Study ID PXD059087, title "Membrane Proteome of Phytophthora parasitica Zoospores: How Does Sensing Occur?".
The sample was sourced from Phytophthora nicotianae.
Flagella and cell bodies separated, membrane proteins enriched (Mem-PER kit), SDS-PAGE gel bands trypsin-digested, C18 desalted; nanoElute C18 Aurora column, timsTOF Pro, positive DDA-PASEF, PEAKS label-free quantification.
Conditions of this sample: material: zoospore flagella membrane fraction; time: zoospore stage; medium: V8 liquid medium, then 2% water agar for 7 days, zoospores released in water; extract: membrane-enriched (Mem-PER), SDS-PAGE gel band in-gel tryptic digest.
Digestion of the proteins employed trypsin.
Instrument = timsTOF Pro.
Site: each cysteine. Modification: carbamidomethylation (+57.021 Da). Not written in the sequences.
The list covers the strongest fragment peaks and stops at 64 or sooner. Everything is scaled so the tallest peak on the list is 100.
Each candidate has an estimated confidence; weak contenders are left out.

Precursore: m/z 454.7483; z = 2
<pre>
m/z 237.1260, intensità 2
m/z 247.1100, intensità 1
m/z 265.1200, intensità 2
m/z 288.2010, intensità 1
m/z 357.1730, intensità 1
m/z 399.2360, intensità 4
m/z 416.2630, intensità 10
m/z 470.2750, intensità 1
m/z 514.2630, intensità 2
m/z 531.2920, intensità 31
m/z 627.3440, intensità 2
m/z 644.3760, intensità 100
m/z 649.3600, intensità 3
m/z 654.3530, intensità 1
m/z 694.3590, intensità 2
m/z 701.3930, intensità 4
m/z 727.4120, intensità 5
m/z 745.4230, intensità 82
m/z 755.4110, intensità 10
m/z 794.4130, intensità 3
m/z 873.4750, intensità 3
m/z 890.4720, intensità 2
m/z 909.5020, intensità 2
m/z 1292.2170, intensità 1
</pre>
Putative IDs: {"YTLDQLR": 0.65, "YTLDQIR": 0.35}
Leucine and isoleucine cannot be told apart here.
Matched peaks under the best match:
| m/z | ion |
|---|---|
| 288.2010 | y2 |
| 416.2630 | y3 |
| 531.2920 | y4 |
| 644.3760 | y5 |
| 745.4230 | y6 |
| 265.1200 | b2 |
| 399.2360 | y3-NH3 |
| 514.2630 | y4-NH3 |
| 627.3440 | y5-NH3 |
| 727.4120 | y6-H2O |
| 247.1100 | b2-H2O |
| 237.1260 | a2 |